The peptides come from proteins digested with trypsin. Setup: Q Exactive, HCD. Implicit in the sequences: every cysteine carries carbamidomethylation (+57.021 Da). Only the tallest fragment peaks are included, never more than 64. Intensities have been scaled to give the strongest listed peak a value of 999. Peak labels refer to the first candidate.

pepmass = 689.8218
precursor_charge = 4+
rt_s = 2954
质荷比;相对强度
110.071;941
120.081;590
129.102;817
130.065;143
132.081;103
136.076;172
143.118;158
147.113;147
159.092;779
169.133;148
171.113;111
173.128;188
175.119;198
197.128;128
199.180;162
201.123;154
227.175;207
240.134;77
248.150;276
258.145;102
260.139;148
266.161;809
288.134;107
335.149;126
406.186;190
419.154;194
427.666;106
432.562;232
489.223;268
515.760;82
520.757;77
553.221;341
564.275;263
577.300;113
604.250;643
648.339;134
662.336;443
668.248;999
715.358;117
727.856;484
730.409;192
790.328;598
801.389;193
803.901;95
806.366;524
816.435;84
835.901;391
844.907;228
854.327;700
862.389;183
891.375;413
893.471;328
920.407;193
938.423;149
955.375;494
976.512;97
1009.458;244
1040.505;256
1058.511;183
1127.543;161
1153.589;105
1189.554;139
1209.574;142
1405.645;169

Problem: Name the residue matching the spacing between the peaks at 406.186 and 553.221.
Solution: That is a gap of 147.035, so it matches methionine (M) with oxidation (residue mass 147.035).

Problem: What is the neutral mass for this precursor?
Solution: 2755.258 Da = 4 × (m/z − 1.00728).

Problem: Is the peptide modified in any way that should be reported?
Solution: Yes, namely oxidation on M9 and oxidation on M19.

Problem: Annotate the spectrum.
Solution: immonium H at 110.07 | immonium F at 120.08 | immonium W at 159.09 | internal-PV-CO at 169.13 | internal-SL-CO at 173.13 | y1 at 175.12 | internal-PV at 197.13 | internal-SL at 201.12 | b2-H2O at 248.15 | internal-TW-CO at 260.14 | b2 at 266.16 | internal-TW at 288.13 | y2 at 335.15 | y3 at 406.19 | y6-NH3 2+ at 419.15 | y6 2+ at 427.67 | y4-CH4SO at 489.22 | y4 at 553.22 | b9 2+ at 564.28 | y5-CH4SO at 604.25 | b11 2+ at 662.34 | y5 at 668.25 | internal-PFVSHF at 715.36 | b12 2+ at 727.86 | y6-CH4SO at 790.33 | b13 2+ at 801.39 | b14-H2O 2+ at 835.90 | b14 2+ at 844.91 | y6 at 854.33 | y7-CH4SO at 891.38 | y7 at 955.38 | b9 at 1127.54

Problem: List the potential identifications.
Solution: HKPFVSHFM(+15.99)PVMFSLTWDM(+15.99)ACR
Assignment confidence: very strong

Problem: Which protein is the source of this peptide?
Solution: Elongation factor Tu, mitochondrial (TUFM, P49411), residues 370 to 391.

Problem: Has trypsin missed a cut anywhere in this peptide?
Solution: Zero missed sites.

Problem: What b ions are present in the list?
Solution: b2, b9, b11, b12, b13 and b14.